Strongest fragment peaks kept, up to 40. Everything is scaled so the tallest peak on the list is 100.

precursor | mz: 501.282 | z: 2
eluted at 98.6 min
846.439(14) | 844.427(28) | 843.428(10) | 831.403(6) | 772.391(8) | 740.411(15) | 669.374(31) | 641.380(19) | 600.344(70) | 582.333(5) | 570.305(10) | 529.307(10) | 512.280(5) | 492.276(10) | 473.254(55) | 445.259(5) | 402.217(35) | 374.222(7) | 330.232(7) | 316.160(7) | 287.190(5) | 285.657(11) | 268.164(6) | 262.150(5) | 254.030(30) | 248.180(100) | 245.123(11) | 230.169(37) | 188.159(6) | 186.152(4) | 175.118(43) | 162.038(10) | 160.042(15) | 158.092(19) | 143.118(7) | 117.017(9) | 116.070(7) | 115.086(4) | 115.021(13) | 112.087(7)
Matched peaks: 600.344 y6, 473.254 b3, 175.118 y1, 230.169 whole tag, 402.217 b2, 669.374 b5, 641.380 a5, 158.092 y1-NH3, 740.411 b6, 245.123 y2-NH3, 570.305 b4, 529.307 y5, 492.276 precursor-H2O 2+, 374.222 a2, 112.087 immonium R-NH3, 316.160 y3-NH3, 268.164 internal APV, 445.259 a3, 512.280 y5-NH3, 287.190 b1, 582.333 y6-H2O, 262.150 y2
Peptide call: [TMT6plex]-GDAPVASR
ID confidence: very strong, 99%
Modified residues: a TMT 6/10/11-plex tag on the N-terminus; Bond coverage: 7 of 7; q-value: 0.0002; Observed mass: 1000.549 Da; Order taken from the database: none

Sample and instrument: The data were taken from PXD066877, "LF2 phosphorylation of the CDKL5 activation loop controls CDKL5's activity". The specimen is from Chlamydomonas reinhardtii. The sample: method: TMT 6-plex, Q Exactive Plus. Proteins were proteolysed with trypsin. Ion dissociation was performed by HCD.